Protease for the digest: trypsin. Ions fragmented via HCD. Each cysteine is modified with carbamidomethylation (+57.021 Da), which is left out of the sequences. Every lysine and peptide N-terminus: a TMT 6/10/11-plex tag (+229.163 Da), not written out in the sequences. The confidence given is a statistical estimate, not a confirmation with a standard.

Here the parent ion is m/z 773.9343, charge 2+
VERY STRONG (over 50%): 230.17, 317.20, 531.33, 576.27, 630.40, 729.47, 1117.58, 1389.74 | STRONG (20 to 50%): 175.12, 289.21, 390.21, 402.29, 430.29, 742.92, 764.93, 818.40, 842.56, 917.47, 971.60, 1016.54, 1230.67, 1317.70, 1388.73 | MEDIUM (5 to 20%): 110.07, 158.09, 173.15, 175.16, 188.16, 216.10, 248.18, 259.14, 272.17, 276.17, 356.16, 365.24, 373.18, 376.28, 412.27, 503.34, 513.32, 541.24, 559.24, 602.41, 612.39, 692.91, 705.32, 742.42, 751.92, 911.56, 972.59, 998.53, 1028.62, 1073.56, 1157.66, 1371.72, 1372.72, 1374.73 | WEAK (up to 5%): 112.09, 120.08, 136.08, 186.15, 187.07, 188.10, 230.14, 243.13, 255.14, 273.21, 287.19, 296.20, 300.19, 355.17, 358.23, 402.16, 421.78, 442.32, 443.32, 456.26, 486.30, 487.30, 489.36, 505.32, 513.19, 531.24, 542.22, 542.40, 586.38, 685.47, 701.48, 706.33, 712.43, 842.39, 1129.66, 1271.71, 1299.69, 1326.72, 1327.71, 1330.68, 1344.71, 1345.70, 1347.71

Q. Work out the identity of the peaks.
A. y1 +R 175.12, y2 +T 276.17, y3 +N 390.21, y5 +GE 576.27, y6 +E 705.32, y7 +L 818.40, y8 +V 917.47, y9 +V 1016.54, y10 +T 1117.58, y11 +I 1230.67, b1 +S 317.20, b2 +I 430.29, b3 +T 531.33, b4 +V 630.40, b5 +V 729.47, b6 +L 842.56, b7 +E 971.60, b8 +G 1028.62, b9 +E 1157.66, b10 +N 1271.71, y1-NH3 158.09, y2-NH3 259.14, y3-NH3 373.18, y5-NH3 559.24, y9-H2O 998.53, b2-H2O 412.27, b3-H2O 513.32, b4-H2O 612.39, a1 289.21, a2 402.29, a3 503.34, a4 602.41, a5 701.48, parent-H2O++ 764.93, internal EG 187.07, internal NT-CO 188.10, internal NT 216.10, internal LE 243.13, internal TVV 300.19, internal GENT 402.16, imm(R-NH3) 112.09, intact tag 230.17

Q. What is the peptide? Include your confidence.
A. {"SITVVLEGENTR": "high, 99%"}

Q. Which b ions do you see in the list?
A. b1, b2, b3, b4, b5, b6, b7, b8, b9 and b10.

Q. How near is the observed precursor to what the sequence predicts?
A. Compared with the calculated m/z (773.9355), the error amounts to -1.6 ppm.

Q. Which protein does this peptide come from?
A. DNA replication licensing factor MCM7 (Mcm7, Q61881, Mus musculus), residues 252 to 263.

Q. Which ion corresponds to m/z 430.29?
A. mz=430.29; ion=b2; description=the first 2 residues (SI), charge 1+